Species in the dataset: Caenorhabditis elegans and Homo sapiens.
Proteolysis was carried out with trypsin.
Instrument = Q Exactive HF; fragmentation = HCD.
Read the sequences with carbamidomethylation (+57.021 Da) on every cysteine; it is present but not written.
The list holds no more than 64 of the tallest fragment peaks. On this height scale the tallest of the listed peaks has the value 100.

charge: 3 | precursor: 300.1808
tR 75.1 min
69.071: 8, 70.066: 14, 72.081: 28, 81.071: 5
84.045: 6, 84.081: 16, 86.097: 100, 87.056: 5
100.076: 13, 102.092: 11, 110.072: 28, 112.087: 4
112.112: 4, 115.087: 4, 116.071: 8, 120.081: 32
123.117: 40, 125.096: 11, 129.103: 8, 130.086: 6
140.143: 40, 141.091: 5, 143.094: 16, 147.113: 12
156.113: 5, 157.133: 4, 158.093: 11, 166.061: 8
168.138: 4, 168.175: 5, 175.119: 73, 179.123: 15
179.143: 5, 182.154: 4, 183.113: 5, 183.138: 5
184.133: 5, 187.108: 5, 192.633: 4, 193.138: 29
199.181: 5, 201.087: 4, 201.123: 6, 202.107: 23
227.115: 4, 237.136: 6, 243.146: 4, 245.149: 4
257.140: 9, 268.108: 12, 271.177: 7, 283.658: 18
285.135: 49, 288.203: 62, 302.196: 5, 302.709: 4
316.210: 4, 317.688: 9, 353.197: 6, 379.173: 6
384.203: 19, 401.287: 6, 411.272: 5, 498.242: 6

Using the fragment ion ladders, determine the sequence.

The precursor ion (m/z 300.1808, charge 3+) has a neutral mass of 897.521 Da.

Stepping through the y ions from the C-terminus, beginning from water plus a proton (19.018):
y1 175.119: +156.101 = R
y2 288.203: +113.084 = L/I
y3 401.287: +113.084 = L/I
From the last y ion to the whole peptide (MH+): 497.24 = a gap that this step does not resolve

b ions: N-terminus first, starting mass one proton (1.007):
b2 285.135: +284.128 = a gap consistent with F + H
b3 384.203: +99.068 = V
b4 498.242: +114.039 = N
Spacing between the final b ion and MH+ minus water: 382.28 = a gap that this step does not resolve

Result: {284.128}VNLLR, incomplete where a mass is shown. I and L are not distinguished.

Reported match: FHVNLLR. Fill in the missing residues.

Gap 284.128 -> FH (284.127)
The peptide's calculated mass is 897.518 Da.

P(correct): 0.95
Fragment ions: 175.119 -> y1 | 288.203 -> y2 | 401.287 -> y3 | 285.135 -> b2 | 384.203 -> b3 | 498.242 -> b4 | 158.093 -> y1-NH3 | 271.177 -> y2-NH3 | 192.633 -> y3-NH3^2+ | 257.140 -> a2 | 237.136 -> int. HV | 72.081 -> immonium V | 86.097 -> immonium L/I | 87.056 -> immonium N | 110.072 -> immonium H | 112.087 -> immonium R-NH3 | 120.081 -> immonium F